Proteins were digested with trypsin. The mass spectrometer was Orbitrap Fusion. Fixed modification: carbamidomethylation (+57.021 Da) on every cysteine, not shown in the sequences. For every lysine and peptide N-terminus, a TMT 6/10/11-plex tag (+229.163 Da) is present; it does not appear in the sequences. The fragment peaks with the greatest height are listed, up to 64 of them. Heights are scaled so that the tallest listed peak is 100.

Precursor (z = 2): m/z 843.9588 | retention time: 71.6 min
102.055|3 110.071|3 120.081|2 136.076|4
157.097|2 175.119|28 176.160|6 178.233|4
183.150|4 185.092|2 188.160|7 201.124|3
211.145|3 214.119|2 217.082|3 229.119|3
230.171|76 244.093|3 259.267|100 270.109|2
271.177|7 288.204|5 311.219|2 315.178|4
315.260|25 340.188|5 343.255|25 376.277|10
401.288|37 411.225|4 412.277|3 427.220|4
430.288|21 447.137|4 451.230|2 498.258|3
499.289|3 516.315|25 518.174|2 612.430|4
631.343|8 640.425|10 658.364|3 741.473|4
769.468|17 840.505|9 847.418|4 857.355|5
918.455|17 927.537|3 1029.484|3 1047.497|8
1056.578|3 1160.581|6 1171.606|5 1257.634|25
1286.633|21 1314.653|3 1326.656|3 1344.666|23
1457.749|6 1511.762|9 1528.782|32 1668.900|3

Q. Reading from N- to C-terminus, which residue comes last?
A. The residue is arginine (R).

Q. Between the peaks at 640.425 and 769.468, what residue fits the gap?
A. The residue matching the gap of 129.043 is glutamate (E), residue mass 129.043.

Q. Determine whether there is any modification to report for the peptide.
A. None.

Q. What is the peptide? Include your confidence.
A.
1. ISPLEASEDDILR (confident, 99%)

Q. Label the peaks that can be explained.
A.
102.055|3[imm E] 110.071|3[?] 120.081|2[?] 136.076|4[?]
157.097|2[int. SP-CO] 175.119|28[y1] 176.160|6[?] 178.233|4[?]
183.150|4[int. PL-CO] 185.092|2[int. SP] 188.160|7[?] 201.124|3[int. DI-CO]
211.145|3[int. PL] 214.119|2[?] 217.082|3[int. SE] 229.119|3[int. DI]
230.171|76[whole tag] 244.093|3[?] 259.267|100[?] 270.109|2[?]
271.177|7[y2-NH3] 288.204|5[y2] 311.219|2[?] 315.178|4[?]
315.260|25[a1] 340.188|5[int. PLE] 343.255|25[b1] 376.277|10[?]
401.288|37[y3] 411.225|4[int. PLEA] 412.277|3[b2-H2O] 427.220|4[int. SPLE]
430.288|21[b2] 447.137|4[int. SEDD] 451.230|2[?] 498.258|3[int. PLEAS]
499.289|3[y4-NH3] 516.315|25[y4] 518.174|2[?] 612.430|4[a4]
631.343|8[y5] 640.425|10[b4] 658.364|3[?] 741.473|4[a5]
769.468|17[b5] 840.505|9[b6] 847.418|4[y7] 857.355|5[?]
918.455|17[y8] 927.537|3[b7] 1029.484|3[y9-H2O] 1047.497|8[y9]
1056.578|3[b8] 1160.581|6[y10] 1171.606|5[b9] 1257.634|25[y11]
1286.633|21[b10] 1314.653|3[?] 1326.656|3[y12-H2O] 1344.666|23[y12]
1457.749|6[?] 1511.762|9[?] 1528.782|32[?] 1668.900|3[?]

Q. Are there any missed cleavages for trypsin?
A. Count: 0.

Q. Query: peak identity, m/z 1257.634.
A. m/z 1257.634 is assigned as y11, that is, the last 11 residues (PLEASEDDILR), charge 1+.

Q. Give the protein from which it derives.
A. Rqc2 homolog RqcH (rqcH, O34693), residues 171 to 183.